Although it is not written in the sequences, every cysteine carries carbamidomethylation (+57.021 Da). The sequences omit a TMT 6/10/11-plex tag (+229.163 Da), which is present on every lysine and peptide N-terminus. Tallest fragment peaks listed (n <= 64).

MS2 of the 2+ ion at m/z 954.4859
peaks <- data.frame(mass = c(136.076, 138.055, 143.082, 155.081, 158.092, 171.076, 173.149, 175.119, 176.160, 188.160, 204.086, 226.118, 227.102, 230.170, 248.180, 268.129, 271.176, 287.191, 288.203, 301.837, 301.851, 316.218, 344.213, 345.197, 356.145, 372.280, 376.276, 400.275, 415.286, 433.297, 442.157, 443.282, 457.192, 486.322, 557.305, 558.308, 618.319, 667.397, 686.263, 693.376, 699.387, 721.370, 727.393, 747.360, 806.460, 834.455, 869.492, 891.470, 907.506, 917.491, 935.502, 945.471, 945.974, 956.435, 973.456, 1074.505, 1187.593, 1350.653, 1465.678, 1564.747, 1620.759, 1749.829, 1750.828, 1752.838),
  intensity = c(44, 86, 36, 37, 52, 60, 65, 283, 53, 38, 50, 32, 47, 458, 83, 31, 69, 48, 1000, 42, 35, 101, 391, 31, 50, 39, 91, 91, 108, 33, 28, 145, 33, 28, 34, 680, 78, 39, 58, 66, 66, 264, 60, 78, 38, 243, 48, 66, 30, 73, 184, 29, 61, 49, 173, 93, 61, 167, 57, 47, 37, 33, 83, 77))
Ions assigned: y1 at 175.12, y2 at 288.20, y5 at 618.32, y6 at 747.36, y8 at 973.46, y9 at 1074.51, y10 at 1187.59, y11 at 1350.65, y12 at 1465.68, y13 at 1564.75, b1 at 344.21, b2 at 443.28, b3 at 558.31, b4 at 721.37, b5 at 834.46, b6 at 935.50, b12 at 1620.76, y1-NH3 at 158.09, y2-NH3 at 271.18, y8-NH3 at 956.44, b6-H2O at 917.49, a1 at 316.22, a2 at 415.29, a4 at 693.38, a5 at 806.46, a6 at 907.51, precursor-H2O++ at 945.47, precursor-NH3++ at 945.97, int. PE at 227.10, int. PEE at 356.15, int. TPEE at 457.19, int. PEETND at 686.26, imm. Y at 136.08, tag ion at 230.17
Rank 1: NVDYLTPEETNDLR
Probability: 0.99
Close rivals: none close
Mods: only the fixed ones; Formula: C79[13C]4H131N20[15N]O30; Calculated monoisotopic mass: 1906.9475 Da; Precursor error: +5.1 ppm; Matched intensity: 78%; Bond coverage: 10 of 13; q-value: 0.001; Precursor neutral mass: 1906.957 Da; Order not shown by the fragments: P7-E8, T10-D12

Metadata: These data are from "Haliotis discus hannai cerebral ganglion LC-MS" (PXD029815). organism=Haliotis discus hannai. Sample details: run type: fraction series; material: cerebral ganglion; time of day: 00:00 (group D) and 12:00 (group L) mixed in TMT set. Digestion protease: trypsin. Spectra were acquired by HCD fragmentation; the instrument was LTQ FT.